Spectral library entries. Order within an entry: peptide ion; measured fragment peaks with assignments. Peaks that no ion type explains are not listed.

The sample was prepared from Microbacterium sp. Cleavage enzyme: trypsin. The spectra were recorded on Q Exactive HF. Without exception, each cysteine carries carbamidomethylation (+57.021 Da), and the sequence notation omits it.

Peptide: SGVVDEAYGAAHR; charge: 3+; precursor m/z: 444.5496
102.055 6 imm(E)
110.072 30 imm(H)
117.066 10 a2
136.075 71 imm(Y)
145.061 21 b2
175.119 42 y1
187.107 5 int VD-CO
215.102 34 int VD
217.083 16 int DE-CO
244.129 30 b3
245.077 32 int DE
312.177 7 y2
316.113 23 int DEA
344.147 6 int VDE
383.217 15 y3
454.251 17 y4
511.273 100 y5
674.334 57 y6
745.371 32 y7
874.420 17 y8
989.448 9 y9
Conf.: almost certain

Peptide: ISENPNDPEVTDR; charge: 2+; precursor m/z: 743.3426
175.118 12 y1
212.102 10 int NP
217.081 12 int SE
290.143 11 y2
312.155 12 b3-H2O
331.123 15 int SEN
490.263 10 y4
716.355 100 y6
831.383 14 y7
1042.480 94 y9
Conf.: almost certain

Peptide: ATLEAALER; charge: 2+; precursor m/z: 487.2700
86.097 100 imm(L/I)
145.097 34 a2
155.081 5 b2-H2O
173.092 25 b2
175.118 29 y1
187.144 17 int TL-CO
215.138 31 int TL
243.134 22 int LE
268.166 22 b3-H2O
417.246 8 y3
559.319 65 y5
670.349 6 y6-H2O
688.365 61 y6
801.450 35 y7
Conf.: almost certain

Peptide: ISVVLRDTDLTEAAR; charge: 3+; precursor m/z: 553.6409
173.128 61 a2
175.119 23 y1
183.112 18 b2-H2O
201.123 61 b2
282.180 42 b3-H2O
317.195 37 y3
446.236 22 y4
547.282 47 y5
630.828 15 y11++
660.364 64 y6
680.356 39 y12++
729.899 55 y13++
773.411 100 y14++
991.475 17 y9
999.551 17 b9
Conf.: almost certain